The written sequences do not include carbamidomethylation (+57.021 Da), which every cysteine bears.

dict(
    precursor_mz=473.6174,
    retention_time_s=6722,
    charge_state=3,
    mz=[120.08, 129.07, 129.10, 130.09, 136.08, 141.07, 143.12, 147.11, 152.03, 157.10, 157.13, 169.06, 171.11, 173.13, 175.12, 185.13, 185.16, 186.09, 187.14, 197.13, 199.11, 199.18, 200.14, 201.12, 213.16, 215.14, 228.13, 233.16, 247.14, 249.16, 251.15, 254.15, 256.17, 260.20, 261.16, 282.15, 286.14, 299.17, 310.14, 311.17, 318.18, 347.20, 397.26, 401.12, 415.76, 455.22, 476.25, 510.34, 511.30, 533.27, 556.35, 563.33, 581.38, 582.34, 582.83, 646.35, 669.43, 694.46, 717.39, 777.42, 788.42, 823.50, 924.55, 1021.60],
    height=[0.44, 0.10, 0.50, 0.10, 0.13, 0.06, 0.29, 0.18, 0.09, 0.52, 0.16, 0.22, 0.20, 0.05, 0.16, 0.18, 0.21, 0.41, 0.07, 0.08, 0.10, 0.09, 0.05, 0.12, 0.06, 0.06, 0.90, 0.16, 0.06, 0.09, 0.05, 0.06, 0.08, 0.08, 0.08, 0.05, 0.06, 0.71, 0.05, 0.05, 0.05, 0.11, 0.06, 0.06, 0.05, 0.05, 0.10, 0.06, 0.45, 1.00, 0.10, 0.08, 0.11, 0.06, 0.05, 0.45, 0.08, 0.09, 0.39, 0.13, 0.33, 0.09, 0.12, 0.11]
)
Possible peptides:
  GQIVPTELALHLK | almost certain
Modified residues: none | Formula: C65H111N17O18 | Calculated monoisotopic mass: 1417.8293 Da | Backbone bonds with an ion: 11 of 12 | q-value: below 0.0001
Fragment ions:
147.11: y1
260.20: y2
397.26: y3
510.34: y4
581.38: y5
694.46: y6
823.50: y7
924.55: y8
1021.60: y9
511.30: y9 2+
186.09: b2
299.17: b3
129.10: y1-H2O
130.09: y1-NH3
169.06: b2-NH3
282.15: b3-NH3

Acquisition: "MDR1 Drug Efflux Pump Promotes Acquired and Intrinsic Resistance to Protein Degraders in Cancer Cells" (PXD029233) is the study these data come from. The origin of the sample is Homo sapiens. Recorded for this sample: strain: SUM159; material: cancer cells; resistance: MZ1-resistant; extract: total proteome. enzyme=trypsin. Fragmentation type: HCD.